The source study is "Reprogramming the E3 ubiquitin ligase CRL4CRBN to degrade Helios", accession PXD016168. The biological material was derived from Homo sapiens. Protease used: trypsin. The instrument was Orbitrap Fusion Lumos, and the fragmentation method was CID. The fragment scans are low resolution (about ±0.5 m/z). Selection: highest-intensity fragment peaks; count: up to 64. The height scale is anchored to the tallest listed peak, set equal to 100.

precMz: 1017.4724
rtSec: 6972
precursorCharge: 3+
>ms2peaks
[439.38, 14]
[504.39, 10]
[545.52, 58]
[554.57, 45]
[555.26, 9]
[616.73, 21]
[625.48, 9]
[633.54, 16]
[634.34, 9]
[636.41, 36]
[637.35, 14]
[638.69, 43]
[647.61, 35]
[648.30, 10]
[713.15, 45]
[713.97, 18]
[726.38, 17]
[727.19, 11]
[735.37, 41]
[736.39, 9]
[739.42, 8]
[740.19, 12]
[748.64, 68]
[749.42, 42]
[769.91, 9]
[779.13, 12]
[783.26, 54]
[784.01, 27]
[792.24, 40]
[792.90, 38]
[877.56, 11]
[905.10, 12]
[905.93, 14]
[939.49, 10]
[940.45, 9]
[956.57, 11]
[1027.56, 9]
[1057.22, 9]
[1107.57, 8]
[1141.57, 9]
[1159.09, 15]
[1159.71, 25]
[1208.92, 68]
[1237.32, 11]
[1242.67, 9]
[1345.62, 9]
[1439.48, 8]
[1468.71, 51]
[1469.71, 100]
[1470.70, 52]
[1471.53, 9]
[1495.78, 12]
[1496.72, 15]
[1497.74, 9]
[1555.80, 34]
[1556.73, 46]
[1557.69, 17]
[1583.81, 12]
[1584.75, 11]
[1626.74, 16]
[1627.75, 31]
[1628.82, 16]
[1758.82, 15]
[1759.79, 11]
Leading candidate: (tmt)-GGGPHLEETWMASPETDSGFVGSETSR
Certainty: very high, 99%
Modifications: a TMT 6/10/11-plex tag on the N-terminus; Calculated monoisotopic mass: 3049.3926 Da; Explained intensity: 44%; Bond coverage: 12 of 26; Order not fixed by the main ion series: G1-H5, L6-E7, E8-T9, P14-E15, D17-S18, G19-F20, G22-R27
Ions assigned:
- y6, 636.41
- y7, 735.37
- y9, 939.49
- y11, 1141.57
- y12, 1242.67
- y14, 1468.71
- y15, 1555.80
- y16, 1626.74
- y22^2, 1208.92
- b7, 877.56
- b7^2, 439.38
- b9, 1107.57
- b9^2, 554.57
- b10^2, 647.61
- b11^2, 713.15
- b12, 1495.78
- b13^2, 792.24
- b15^2, 905.10
- b12-H2O^2, 739.42
- b13-H2O^2, 783.26
- b12^2 or b6, 748.64
- y6 iso1, 637.35
- y7 iso1, 736.39